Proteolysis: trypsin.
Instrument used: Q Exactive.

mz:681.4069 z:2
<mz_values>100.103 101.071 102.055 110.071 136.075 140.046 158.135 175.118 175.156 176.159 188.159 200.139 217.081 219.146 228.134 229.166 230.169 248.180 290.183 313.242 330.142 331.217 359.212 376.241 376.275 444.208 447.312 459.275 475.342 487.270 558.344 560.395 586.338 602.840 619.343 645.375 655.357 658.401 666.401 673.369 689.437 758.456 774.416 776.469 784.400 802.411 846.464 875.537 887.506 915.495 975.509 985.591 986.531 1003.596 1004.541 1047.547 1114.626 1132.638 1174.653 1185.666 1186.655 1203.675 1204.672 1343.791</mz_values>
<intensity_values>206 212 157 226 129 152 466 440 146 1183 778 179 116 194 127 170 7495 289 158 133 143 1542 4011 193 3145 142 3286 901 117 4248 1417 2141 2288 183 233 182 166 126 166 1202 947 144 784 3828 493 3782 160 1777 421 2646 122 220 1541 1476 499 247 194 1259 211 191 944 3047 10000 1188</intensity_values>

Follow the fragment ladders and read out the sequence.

The precursor has m/z 681.4069 and charge 2+, which gives a neutral mass of 1360.799 Da.

The y-ion series, read from the C-terminus, with a start of 19.018 (water plus a proton):
y1 376.275: +357.257 = K(+229.16)
y2 447.312: +71.037 = A
y3 560.395: +113.083 = L/I
y4 689.437: +129.042 = E
y5 776.469: +87.032 = S
y6 875.537: +99.068 = V
y7 1003.596: +128.059 = Q
MH+ exceeds the last y ion by 358.21, corresponding to E with the terminal +229.16

b ladder, read from the N-terminal end, beginning with a proton (1.007):
b1 359.212: +358.205 = E with the terminal +229.16
b2 487.270: +128.058 = Q
b3 586.338: +99.068 = V
b4 673.369: +87.031 = S
b5 802.411: +129.042 = E
b6 915.495: +113.084 = L/I
b7 986.531: +71.036 = A
The last b ion falls 357.26 short of MH+ minus water, which corresponds to K(+229.16)

The match is (+229.16)-EQVSEIAK(+229.16) (calculated mass 1360.797 Da). Note that the steps do not separate L from I.

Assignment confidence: high, 99%
Peak identities: imm(Q) (101.071), imm(E) (102.055), internal QV-CO (200.139), internal SE (217.081), internal QV (228.134), whole tag (230.169), a(1) (331.217), b(1) (359.212), y(1) (376.275), internal QVSE (444.208), y(2) (447.312), a(2) (459.275), b(2) (487.270), a(3) (558.344), y(3) (560.395), b(3) (586.338), a(4) (645.375), b(4)-H2O (655.357), b(4) (673.369), y(4) (689.437), y(5)-H2O (758.456), a(5) (774.416), y(5) (776.469), b(5)-H2O (784.400), b(5) (802.411), y(6) (875.537), a(6) (887.506), b(6) (915.495), y(7)-H2O (985.591), b(7) (986.531), y(7) (1003.596)